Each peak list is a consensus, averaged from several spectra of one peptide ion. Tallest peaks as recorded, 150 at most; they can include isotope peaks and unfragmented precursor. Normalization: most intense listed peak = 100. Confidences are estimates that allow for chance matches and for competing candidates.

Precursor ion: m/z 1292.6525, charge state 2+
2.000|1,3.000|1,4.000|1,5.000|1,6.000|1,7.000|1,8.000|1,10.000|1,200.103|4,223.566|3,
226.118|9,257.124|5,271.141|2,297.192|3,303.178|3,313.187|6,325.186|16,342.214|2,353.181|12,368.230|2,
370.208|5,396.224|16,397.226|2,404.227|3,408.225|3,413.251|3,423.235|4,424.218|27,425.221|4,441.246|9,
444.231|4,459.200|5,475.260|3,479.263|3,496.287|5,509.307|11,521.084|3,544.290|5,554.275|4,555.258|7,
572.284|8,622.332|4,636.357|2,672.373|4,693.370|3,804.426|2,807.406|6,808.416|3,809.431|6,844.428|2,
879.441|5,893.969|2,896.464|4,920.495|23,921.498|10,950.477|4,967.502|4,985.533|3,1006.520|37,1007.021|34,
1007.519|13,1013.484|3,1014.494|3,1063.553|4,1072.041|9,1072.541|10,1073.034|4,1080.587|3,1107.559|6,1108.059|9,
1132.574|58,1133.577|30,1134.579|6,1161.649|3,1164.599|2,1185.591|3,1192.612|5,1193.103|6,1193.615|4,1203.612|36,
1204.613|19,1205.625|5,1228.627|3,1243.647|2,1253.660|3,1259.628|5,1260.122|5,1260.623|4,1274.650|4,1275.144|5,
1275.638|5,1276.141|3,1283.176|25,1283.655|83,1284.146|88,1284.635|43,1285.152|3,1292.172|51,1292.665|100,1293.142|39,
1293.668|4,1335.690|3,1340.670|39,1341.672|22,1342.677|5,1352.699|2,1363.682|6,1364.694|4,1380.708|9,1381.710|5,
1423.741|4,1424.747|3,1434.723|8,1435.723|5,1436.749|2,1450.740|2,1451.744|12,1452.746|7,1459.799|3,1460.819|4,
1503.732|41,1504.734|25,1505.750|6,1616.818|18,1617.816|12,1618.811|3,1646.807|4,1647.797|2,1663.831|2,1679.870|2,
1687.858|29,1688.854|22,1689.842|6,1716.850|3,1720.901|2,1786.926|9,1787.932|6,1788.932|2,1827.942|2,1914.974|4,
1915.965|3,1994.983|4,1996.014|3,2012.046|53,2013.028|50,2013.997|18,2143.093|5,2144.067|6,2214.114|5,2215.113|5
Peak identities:
y3+ +GAR 303.178
y4+ +T 404.227
y5+ +A 475.260
y6+ +F 622.332
y7+ +A 693.370
y8+ +N 807.406
y9+ +I 920.495
y11+ +PD 1132.574
y12+ +A 1203.612
y13+ +H 1340.670
y14+ +Y 1503.732
y15+ +I 1616.818
y16+ +A 1687.858
y16++ 844.428
y17+ +V 1786.926
y17++ 893.969
y20+ +MPQ(deam) 2144.067
y22++ +IA 1164.599
y24++ +AG 1228.627
b2+ +QA 200.103
b3+ +G 257.124
b4+ +I 370.208
b5+ +A 441.246
b6+ +M 572.284
y12-H2O+ 1185.591
b4-NH3+ 353.181
b5-H2O+ 423.235
b5-NH3+ 424.218
b6-H2O+ 554.275
b6-NH3+ 555.258
b9-H2O+ 879.441
b10-H2O+ 950.477
b11-H2O+ 1063.553
b13-H2O+ 1363.682
b14-H2O+ 1434.723
b16-H2O+ 1646.807
a4+ 342.214
a5+ 413.251
a6+ 544.290
prec-H2O++ 1283.655
prec++ 1292.665
internal AGIA 313.187
b5-NH3+ isotope 425.221
y8+ isotope 808.416
y9+ isotope 921.498
y11+ isotope 1133.577
y11+ 2nd isotope 1134.579
y12+ isotope 1204.613
y12+ 2nd isotope 1205.625
prec-H2O++ isotope 1284.146
prec-H2O++ 2nd isotope 1284.635
prec-H2O++ 3rd isotope 1285.152
y13+ isotope 1341.672
y13+ 2nd isotope 1342.677
b13-H2O+ isotope 1364.694
b14-H2O+ isotope 1435.723
b14-H2O+ 2nd isotope 1436.749
y14+ isotope 1504.734
y14+ 2nd isotope 1505.750
y15+ isotope 1617.816
y15+ 2nd isotope 1618.811
b16-H2O+ isotope 1647.797
y16+ isotope 1688.854
y16+ 2nd isotope 1689.842
y17+ isotope 1787.932
y17+ 2nd isotope 1788.932
Best hit: QAGIAMPQ(deam)VAIYHAPDINAFATGAR
Reliability: about even
Lower-ranked matches: Q(deam)AGIAMPQVAIYHAPDINAFATGAR (less likely)
Same sequence; the site is what is uncertain.
Protein: Protease HtpX (htpX, P23894)
Residues: 88-112

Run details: This sample is of Escherichia coli origin. The data were collected using HCD fragmentation.